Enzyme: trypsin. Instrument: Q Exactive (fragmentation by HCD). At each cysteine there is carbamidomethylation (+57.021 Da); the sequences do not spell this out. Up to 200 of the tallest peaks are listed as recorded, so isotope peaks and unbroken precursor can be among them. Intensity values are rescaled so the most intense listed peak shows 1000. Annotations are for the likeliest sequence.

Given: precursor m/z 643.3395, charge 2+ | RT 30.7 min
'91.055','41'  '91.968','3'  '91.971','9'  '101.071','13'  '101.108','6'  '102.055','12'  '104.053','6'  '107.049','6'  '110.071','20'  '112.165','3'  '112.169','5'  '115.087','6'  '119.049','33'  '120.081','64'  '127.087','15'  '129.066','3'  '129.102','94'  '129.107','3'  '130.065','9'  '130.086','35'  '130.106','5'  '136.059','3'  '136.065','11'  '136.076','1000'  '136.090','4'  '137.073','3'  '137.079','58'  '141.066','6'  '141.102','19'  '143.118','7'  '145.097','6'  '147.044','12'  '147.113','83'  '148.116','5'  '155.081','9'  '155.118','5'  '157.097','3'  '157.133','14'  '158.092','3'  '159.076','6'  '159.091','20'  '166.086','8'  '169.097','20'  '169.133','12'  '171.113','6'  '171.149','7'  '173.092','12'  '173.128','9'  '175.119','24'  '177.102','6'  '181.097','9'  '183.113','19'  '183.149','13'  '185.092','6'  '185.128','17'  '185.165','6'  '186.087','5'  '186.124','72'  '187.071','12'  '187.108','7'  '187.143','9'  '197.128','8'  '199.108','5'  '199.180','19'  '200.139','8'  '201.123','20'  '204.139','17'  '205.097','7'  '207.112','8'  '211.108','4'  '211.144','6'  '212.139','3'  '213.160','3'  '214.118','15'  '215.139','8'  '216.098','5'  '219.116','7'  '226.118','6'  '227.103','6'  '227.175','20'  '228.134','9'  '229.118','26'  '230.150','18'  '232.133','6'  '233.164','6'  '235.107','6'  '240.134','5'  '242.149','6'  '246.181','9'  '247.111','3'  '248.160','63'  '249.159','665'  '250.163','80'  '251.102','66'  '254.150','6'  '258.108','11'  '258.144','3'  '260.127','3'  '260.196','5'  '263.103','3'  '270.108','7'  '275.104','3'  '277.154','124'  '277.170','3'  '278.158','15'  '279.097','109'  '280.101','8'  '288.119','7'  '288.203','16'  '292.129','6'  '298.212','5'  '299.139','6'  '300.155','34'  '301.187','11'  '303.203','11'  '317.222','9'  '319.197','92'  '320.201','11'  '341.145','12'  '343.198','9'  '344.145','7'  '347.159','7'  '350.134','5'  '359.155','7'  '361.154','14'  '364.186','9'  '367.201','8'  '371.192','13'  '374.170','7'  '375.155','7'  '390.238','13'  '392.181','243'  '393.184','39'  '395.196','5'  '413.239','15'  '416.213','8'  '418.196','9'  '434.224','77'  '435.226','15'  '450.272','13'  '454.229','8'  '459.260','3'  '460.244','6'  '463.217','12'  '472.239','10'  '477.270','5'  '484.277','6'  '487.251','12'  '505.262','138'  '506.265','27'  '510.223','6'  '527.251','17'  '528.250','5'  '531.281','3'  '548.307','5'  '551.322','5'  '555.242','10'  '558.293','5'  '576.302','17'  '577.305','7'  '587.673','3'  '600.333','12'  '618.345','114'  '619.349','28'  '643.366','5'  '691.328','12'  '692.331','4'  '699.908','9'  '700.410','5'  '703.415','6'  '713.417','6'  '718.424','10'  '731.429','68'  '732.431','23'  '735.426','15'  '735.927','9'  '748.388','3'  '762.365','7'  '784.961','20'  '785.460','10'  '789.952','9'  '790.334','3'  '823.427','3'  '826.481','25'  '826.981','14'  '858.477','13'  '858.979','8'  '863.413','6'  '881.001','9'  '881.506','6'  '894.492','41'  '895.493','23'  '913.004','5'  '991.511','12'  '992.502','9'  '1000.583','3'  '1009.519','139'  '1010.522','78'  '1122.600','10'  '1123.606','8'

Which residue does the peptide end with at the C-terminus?
K, that is, lysine.

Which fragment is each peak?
[(147.11, "y1 +K"), (248.16, "y2 +T"), (319.20, "y3 +A"), (434.22, "y4 +D"), (505.26, "y5 +A"), (618.35, "y6 +L"), (731.43, "y7 +L"), (894.49, "y8 +Y"), (1009.52, "y9 +D"), (1122.60, "y10 +I"), (277.15, "b2 +YI"), (392.18, "b3 +D"), (555.24, "b4 +Y"), (129.10, "y1-H2O"), (130.09, "y1-NH3"), (230.15, "y2-H2O"), (301.19, "y3-H2O"), (416.21, "y4-H2O"), (487.25, "y5-H2O"), (600.33, "y6-H2O"), (713.42, "y7-H2O"), (991.51, "y9-H2O"), (374.17, "b3-H2O"), (249.16, "a2"), (364.19, "a3"), (527.25, "a4"), (145.10, "int(AT-CO)"), (155.08, "int(AT-H2O)"), (157.13, "int(LA-CO)"), (159.08, "int(AD-CO)"), (173.09, "int(AT)"), (185.13, "int(LA)"), (187.07, "int(AD)"), (199.18, "int(LL-CO)"), (201.12, "int(ID-CO)"), (227.18, "int(LL)"), (229.12, "int(ID)"), (251.10, "int(DY-CO)"), (258.11, "int(ADA)"), (270.11, "int(DAT-H2O)"), (279.10, "int(DY)"), (288.12, "int(DAT)"), (298.21, "int(LLA)"), (300.16, "int(LAD)"), (359.16, "int(ADAT)"), (371.19, "int(LADA)"), (390.24, "int(YLL)"), (413.24, "int(LLAD)"), (101.11, "imm. K"), (136.08, "imm. Y"), (137.08, "imm. Y 13C"), (148.12, "y1 13C"), (250.16, "a2 13C"), (278.16, "b2 13C"), (280.10, "int(DY) 13C"), (320.20, "y3 13C"), (393.18, "b3 13C"), (435.23, "y4 13C"), (506.27, "y5 13C"), (528.25, "a4 13C"), (619.35, "y6 13C"), (732.43, "y7 13C"), (895.49, "y8 13C"), (1010.52, "y9 13C"), (1123.61, "y10 13C")]

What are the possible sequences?
YIDYLLADATK, 0.99

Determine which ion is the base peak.
The ion observed at m/z 136.076 is imm. Y. It represents the immonium ion of tyrosine.